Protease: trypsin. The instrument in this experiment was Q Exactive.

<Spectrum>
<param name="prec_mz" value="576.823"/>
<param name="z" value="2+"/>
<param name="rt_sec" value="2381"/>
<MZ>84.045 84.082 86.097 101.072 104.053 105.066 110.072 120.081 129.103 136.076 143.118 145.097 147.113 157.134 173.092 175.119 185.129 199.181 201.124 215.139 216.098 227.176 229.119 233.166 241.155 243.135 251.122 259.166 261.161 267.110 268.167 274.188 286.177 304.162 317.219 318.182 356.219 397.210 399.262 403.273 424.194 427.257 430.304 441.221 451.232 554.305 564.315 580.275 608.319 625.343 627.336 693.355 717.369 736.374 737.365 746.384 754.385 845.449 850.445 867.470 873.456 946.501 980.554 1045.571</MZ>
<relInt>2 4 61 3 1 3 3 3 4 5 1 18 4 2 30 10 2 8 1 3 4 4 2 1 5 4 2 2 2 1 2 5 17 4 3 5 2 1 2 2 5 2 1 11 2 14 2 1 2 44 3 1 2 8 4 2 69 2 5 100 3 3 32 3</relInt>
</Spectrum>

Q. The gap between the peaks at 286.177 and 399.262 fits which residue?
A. Measured gap 113.085 versus residue mass 113.084: a match to leucine or isoleucine (L/I).

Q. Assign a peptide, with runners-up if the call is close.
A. TAILEALHER (prob. 99%)

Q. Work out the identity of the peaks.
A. [(867.47, "y7"), (754.39, "y6"), (86.10, "immonium L/I"), (625.34, "y5"), (980.55, "y8"), (173.09, "b2"), (145.10, "a2"), (286.18, "b3"), (554.31, "y4"), (441.22, "y3"), (175.12, "y1"), (736.37, "y6-H2O"), (199.18, "IL-CO internal"), (424.19, "y3-NH3"), (850.45, "y7-NH3"), (737.37, "y6-NH3"), (243.14, "LE internal"), (227.18, "IL internal"), (304.16, "y2"), (215.14, "LE-CO internal"), (110.07, "immonium H"), (185.13, "AI internal"), (157.13, "AI-CO internal"), (356.22, "ILE internal"), (451.23, "EALH internal"), (608.32, "y5-NH3"), (84.05, "immonium E-H2O"), (427.26, "AILE internal"), (399.26, "b4"), (268.17, "b3-H2O"), (267.11, "HE internal")]
Probable second peptide in the scan: SQVELEVTVNKDDVR, 3+, precursor 577.64. Ions: b2 216.10, y2 274.19, y6 746.38, y7 845.45, y8 946.50, y9 1045.57